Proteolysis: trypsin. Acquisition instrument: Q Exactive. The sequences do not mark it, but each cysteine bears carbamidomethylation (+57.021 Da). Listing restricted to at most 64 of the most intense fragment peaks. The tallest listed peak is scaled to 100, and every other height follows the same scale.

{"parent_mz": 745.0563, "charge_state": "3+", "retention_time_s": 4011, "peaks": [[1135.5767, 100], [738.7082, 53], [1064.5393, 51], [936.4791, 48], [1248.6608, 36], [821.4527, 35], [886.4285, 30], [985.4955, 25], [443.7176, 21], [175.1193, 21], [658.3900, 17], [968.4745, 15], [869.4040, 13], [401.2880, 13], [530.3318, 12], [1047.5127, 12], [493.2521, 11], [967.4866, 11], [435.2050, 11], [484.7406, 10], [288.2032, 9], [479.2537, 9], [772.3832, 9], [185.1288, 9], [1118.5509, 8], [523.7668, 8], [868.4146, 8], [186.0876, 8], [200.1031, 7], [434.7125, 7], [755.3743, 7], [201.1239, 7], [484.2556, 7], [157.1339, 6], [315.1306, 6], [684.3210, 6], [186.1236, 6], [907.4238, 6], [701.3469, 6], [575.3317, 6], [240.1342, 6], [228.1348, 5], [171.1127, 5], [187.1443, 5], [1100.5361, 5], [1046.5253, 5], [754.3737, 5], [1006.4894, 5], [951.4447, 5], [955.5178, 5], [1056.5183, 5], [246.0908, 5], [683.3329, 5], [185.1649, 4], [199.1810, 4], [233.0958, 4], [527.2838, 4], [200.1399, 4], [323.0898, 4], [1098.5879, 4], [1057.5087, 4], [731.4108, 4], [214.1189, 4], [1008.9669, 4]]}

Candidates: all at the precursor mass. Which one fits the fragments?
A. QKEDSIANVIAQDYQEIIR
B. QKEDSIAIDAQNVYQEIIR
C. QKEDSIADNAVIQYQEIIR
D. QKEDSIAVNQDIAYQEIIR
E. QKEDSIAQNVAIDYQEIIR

A. Matching b and y ions: 17 for A, 9 for B, 9 for C, 12 for D and 10 for E.

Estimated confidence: near certain
Fragment ions:
157.13 → internal IA-CO
175.12 → y1
185.13 → internal IA
186.09 → internal AN
186.12 → internal NV-CO
200.10 → internal AQ
201.12 → internal SI
214.12 → internal NV
240.13 → b2-NH3
288.20 → y2
315.13 → internal AQD
401.29 → y3
434.71 → b8-H2O^2
435.21 → b8-NH3^2
443.72 → b8^2
484.74 → b9-NH3^2
493.25 → b9^2
523.77 → y8-H2O^2
530.33 → y4
658.39 → y5
683.33 → b6-H2O
684.32 → b6-NH3
701.35 → b6
754.37 → b7-H2O
772.38 → b7
821.45 → y6
868.41 → b8-H2O
869.40 → b8-NH3
886.43 → b8
936.48 → y7
967.49 → b9-H2O
968.47 → b9-NH3
985.50 → b9
1046.53 → y8-H2O
1047.51 → y8-NH3
1064.54 → y8
1098.59 → b10
1118.55 → y9-NH3
1135.58 → y9
1248.66 → y10